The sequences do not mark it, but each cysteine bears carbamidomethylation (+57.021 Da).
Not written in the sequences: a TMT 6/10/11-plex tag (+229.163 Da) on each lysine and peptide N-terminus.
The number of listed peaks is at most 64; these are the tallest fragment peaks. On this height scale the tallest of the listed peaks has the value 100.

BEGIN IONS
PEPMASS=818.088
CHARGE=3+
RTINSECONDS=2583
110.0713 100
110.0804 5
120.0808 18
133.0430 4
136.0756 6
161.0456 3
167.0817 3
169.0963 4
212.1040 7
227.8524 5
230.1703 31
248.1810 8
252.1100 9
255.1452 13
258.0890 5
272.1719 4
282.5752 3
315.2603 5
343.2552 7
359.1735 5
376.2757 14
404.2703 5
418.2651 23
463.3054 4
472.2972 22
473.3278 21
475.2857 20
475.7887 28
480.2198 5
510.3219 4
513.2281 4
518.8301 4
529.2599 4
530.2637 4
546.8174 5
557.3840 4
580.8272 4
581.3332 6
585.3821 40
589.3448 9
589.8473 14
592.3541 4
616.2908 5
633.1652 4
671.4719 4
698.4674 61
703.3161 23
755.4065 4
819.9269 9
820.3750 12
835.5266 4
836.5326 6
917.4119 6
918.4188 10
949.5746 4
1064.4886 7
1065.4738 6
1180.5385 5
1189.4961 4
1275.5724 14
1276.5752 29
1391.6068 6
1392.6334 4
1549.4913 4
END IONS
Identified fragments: 272.17 (y2 +PR), 529.26 (y4 +PC), 616.29 (y5 +S), 703.32 (y6 +S), 917.41 (y8 +VD), 1064.49 (y9 +F), 1275.57 (y11 +PN), 343.26 (b1 +I), 472.30 (b2 +E), 585.38 (b3 +L), 698.47 (b4 +L), 835.53 (b5 +H), 418.27 (b5++), 949.57 (b6 +N), 475.29 (b6++), 589.34 (b8++ +ID), 255.15 (y2-NH3), 580.83 (b8-NH3++), 315.26 (a1), 557.38 (a3), 212.10 (int(PN)), 252.11 (int(HN)), 258.09 (int(PC)), 359.17 (int(PNF)), 480.22 (int(HNID)), 110.07 (imm. H), 120.08 (imm. F), 133.04 (imm. C(cam)), 230.17 (whole tag)
Candidate: IELLHNIDPNFVDSSPCPR (prob. 99%)
Mods: only the fixed ones
Chemical formula: C105[13C]4H171N28[15N]O33S
Share of listed intensity explained: 64%
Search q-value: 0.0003
Protein: Arylsulfatase B (ARSB, P15848)
Position in protein: 389-407
Protein's organism: Homo sapiens
Residues whose order the peaks leave open: I7-D8, P9-N10, V12-D13, P16-C17, P18-R19

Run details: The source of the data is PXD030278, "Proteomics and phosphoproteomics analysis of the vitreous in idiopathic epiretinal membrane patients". Biological source: Homo sapiens. Conditions of this sample: material: vitreous humor. The digest was prepared with trypsin. Instrument = Orbitrap Exploris 480; fragmentation = HCD.